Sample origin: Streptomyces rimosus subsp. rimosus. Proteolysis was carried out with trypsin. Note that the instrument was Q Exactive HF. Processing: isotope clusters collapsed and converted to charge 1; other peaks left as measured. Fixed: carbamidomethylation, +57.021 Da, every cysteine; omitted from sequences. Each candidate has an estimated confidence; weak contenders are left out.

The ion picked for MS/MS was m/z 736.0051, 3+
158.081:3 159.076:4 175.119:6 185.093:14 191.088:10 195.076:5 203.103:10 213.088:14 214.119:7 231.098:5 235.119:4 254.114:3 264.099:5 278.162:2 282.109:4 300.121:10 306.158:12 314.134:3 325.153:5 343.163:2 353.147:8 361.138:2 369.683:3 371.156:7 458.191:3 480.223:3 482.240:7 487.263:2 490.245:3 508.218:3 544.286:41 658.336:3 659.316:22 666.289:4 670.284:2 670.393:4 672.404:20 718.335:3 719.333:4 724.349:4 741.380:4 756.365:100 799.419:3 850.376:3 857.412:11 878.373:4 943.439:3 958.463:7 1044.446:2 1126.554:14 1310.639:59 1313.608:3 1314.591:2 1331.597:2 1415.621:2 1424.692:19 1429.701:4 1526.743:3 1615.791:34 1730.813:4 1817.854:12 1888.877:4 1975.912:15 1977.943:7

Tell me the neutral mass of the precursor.
Evaluating 3 × (m/z − 1.00728) gives 2204.993 Da.

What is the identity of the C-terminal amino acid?
Arginine, i.e. R.

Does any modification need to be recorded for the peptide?
No, none.

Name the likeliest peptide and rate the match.
  ETSASDPAHPSPATTPDGGASPR: 99%

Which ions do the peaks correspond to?
159.076 -> int SA, 175.119 -> y1, 185.093 -> int PS, 203.103 -> a2, 213.088 -> b2-H2O, 231.098 -> b2, 235.119 -> int HP, 300.121 -> b3-H2O, 306.158 -> int PAH, 314.134 -> int TPD, 361.138 -> int SASD, 369.683 -> y8-H2O++, 371.156 -> b4-H2O, 458.191 -> b5-H2O, 487.263 -> y5, 490.245 -> int PAHPS, 544.286 -> y6, 659.316 -> y7, 724.349 -> y15++, 756.365 -> y8, 857.412 -> y9, 878.373 -> b9-H2O, 958.463 -> y10, 1126.554 -> y12, 1310.639 -> y14, 1331.597 -> b14-H2O, 1615.791 -> y17, 1730.813 -> y18, 1817.854 -> y19, 1888.877 -> y20, 1975.912 -> y21

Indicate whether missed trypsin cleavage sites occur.
The peptide contains none.